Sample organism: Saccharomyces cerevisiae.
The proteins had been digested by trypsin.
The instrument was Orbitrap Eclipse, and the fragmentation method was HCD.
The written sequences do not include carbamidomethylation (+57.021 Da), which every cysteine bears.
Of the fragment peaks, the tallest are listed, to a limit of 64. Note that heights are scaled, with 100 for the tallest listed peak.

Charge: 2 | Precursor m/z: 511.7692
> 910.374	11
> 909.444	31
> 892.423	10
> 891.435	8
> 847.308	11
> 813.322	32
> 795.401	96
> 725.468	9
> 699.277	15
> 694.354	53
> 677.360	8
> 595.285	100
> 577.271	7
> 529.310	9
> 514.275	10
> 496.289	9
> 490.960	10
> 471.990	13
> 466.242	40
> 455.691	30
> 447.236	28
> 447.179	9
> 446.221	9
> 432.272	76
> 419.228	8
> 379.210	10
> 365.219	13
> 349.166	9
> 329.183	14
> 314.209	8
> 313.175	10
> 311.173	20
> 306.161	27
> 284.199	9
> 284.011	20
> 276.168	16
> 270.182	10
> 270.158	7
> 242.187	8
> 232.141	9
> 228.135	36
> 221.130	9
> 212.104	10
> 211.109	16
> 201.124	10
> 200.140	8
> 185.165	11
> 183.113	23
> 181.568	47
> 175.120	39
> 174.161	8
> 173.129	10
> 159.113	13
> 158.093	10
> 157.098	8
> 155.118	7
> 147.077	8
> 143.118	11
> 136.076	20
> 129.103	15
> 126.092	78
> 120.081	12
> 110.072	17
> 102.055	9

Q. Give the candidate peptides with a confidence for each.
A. LNTVESFGR
Assignment confidence: secure, 99%

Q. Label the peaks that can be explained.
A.
- 175.120: y1+
- 232.141: y2+
- 379.210: y3+
- 466.242: y4+
- 595.285: y5+
- 694.354: y6+
- 795.401: y7+
- 909.444: y8+
- 228.135: b2+
- 329.183: b3+
- 158.093: y1-NH3+
- 577.271: y5-H2O+
- 891.435: y8-H2O+
- 892.423: y8-NH3+
- 446.221: y8-H2O++
- 211.109: b2-NH3+
- 311.173: b3-H2O+
- 200.140: a2+
- 173.129: internal TV-CO
- 183.113: internal TV-H2O
- 201.124: internal TV
- 102.055: Imm-E
- 120.081: Imm-F

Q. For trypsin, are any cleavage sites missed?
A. The peptide contains none.

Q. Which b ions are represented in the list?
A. b2 and b3.

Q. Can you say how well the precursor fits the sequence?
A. The expected m/z is 511.7669, making the error +4.5 ppm.

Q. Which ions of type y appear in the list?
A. y1, y2, y3, y4, y5, y6, y7 and y8.